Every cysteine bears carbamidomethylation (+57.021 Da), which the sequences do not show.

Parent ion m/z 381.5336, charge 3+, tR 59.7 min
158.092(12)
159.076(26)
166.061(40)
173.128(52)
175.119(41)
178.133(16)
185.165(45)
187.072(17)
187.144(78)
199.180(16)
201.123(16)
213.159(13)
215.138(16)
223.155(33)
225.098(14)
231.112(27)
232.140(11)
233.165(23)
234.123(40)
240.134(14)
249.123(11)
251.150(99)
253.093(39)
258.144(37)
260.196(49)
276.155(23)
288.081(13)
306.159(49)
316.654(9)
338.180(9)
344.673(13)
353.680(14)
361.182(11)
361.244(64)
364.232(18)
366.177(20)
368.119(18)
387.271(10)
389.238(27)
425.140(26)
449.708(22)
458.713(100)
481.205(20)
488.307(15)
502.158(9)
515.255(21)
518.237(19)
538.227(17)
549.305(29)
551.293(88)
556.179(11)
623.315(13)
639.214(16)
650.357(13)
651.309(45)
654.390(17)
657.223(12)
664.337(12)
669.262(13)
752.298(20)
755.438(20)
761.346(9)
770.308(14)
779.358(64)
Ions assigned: [(260.196, "y2 +IK"), (361.244, "y3 +T"), (549.305, "y5 +GM"), (664.337, "y6 +D"), (779.358, "y7 +D"), (458.713, "y8^2+ +H"), (515.255, "y9^2+ +L"), (364.232, "b3 +LLH"), (240.134, "b4^2+ +D"), (651.309, "b6 +DG"), (761.346, "y7-18"), (449.708, "y8-18^2+"), (199.180, "a2"), (623.315, "a6"), (288.081, "int. DDG"), (366.177, "int. LHD"), (368.119, "int. HDD"), (425.140, "int. HDDG"), (481.205, "int. LHDD")]
Suggested sequence: LLHDDGMTIK (0.99)
Elemental formula: C49H83N13O16S
Calculated mass: 1141.5801 Da
Mass error: -1.0 ppm
Share of listed intensity explained: 33%
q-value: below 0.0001
Taxon: Ruegeria pomeroyi
Stretches of unproven order: I9-K10

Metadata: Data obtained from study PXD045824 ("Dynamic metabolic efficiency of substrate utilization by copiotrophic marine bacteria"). The study covers Alteromonas macleodii and Ruegeria pomeroyi DSS-3. Sample details: strain: DSS-3; material: cells; medium: acetate. Protease: trypsin. The spectra were recorded on Orbitrap Fusion.